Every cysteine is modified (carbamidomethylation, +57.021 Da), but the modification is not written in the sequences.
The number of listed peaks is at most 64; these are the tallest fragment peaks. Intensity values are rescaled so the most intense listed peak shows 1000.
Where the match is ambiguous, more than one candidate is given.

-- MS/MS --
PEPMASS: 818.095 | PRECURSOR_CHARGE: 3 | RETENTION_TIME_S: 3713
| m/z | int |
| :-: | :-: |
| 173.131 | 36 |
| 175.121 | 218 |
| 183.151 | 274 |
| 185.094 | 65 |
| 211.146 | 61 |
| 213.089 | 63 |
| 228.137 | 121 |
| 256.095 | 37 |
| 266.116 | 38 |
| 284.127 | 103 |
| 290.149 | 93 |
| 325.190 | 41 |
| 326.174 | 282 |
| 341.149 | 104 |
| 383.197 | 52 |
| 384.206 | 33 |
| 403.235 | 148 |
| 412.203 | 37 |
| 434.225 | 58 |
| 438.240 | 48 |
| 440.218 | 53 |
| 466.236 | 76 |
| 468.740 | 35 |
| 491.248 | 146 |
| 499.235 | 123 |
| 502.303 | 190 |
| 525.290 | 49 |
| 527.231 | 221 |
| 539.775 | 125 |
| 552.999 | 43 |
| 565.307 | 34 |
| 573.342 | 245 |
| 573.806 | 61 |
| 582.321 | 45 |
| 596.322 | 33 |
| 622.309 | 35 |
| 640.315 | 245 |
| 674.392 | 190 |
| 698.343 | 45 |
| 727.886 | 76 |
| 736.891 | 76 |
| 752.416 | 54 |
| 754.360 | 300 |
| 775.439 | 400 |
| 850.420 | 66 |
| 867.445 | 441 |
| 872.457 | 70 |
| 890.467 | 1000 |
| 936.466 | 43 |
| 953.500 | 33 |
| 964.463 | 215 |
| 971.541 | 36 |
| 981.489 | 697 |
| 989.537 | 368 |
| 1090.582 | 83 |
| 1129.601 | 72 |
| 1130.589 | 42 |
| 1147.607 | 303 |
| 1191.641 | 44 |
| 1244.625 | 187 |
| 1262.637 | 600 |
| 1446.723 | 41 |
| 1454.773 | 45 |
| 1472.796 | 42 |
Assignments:
mz,ion
175.121,y_1
183.151,int PI-CO
185.094,a_2
211.146,int PI
213.089,b_2
228.137,int LN
266.116,b_3-H2O
284.127,b_3
290.149,y_2
325.190,int INP
341.149,b_4
403.235,y_3
412.203,int PAGW
499.235,a_5
502.303,y_4
525.290,int PAGWL
527.231,b_5
565.307,y_11-H2O++
573.342,y_5
622.309,b_6-H2O
640.315,b_6
674.392,y_6
727.886,y_14-NH3++
754.360,b_7
775.439,y_7
850.420,b_8-NH3
867.445,b_8
872.457,y_8-H2O
890.467,y_8
953.500,a_9
964.463,b_9-NH3
981.489,b_9
989.537,y_9
1090.582,y_10
1129.601,y_11-H2O
1130.589,y_11-NH3
1147.607,y_11
1244.625,y_12-NH3
1446.723,b_14-NH3
1454.773,y_14-NH3
Top candidate: DPAGWLNINPINGTVDTTAVLDR, 0.98
PTMs: none
Theoretical neutral mass: 2451.2394 Da
Backbone bonds with an ion: 19 of 22
Protein match: Cadherin-13 (CDH13, P55290)
Position in protein: 519-541
Protein's organism: Homo sapiens

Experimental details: Biological source: Homo sapiens. Enzymatic digestion was performed using trypsin. Precursor fragmentation: HCD.